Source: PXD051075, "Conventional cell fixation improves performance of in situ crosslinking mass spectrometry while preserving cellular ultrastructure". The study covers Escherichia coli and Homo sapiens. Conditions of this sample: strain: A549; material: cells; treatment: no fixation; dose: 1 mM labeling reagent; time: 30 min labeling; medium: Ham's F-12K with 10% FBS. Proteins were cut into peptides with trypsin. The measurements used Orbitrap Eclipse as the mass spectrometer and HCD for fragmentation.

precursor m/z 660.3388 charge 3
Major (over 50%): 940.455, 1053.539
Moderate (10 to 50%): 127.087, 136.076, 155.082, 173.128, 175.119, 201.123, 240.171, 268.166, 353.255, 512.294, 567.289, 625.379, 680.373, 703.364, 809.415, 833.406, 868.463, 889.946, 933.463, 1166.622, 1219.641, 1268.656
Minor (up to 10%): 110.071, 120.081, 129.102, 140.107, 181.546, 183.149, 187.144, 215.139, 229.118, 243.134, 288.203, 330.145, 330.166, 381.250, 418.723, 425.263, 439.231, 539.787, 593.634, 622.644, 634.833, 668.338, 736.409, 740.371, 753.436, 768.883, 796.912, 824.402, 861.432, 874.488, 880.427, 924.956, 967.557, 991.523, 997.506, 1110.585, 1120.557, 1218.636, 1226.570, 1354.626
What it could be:
1. ISIEMHGTLEDQLSHLR 99%
Modified residues: none; Chemical formula: C84H139N25O28S; Monoisotopic mass: 1977.9942 Da; Matched intensity: 34%; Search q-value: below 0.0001; From protein: Alpha-actinin-1 (ACTN1, P12814); Protein's organism: Homo sapiens; Observed mass: 1977.995 Da
Interpreted peaks:
m/z 110.071: H immonium
m/z 173.128: a2
m/z 175.119: y1
m/z 201.123: b2
m/z 288.203: y2
m/z 330.166: SIE internal
m/z 425.263: y3
m/z 512.294: y4
m/z 593.634: y15(3+)
m/z 622.644: y16(3+)
m/z 625.379: y5
m/z 634.833: y11(2+)
m/z 703.364: y12(2+)
m/z 736.409: y6-17
m/z 753.436: y6
m/z 768.883: y13(2+)
m/z 824.402: y14-18(2+)
m/z 833.406: y14(2+)
m/z 868.463: y7
m/z 889.946: y15(2+)
m/z 924.956: y16-17(2+)
m/z 933.463: y16(2+)
m/z 997.506: y8
m/z 1110.585: y9
m/z 1226.570: b11
m/z 1268.656: y11
m/z 1354.626: b12
Further peaks fit a co-eluting peptide: GPILMELQTYR, charge 2, m/z 660.85; its peaks: b2 155.082, b3 268.166, b4 381.250, y3 439.231, y4 567.289, y5 680.373, y6 809.415, y7 940.455, y8 1053.539, y9 1166.622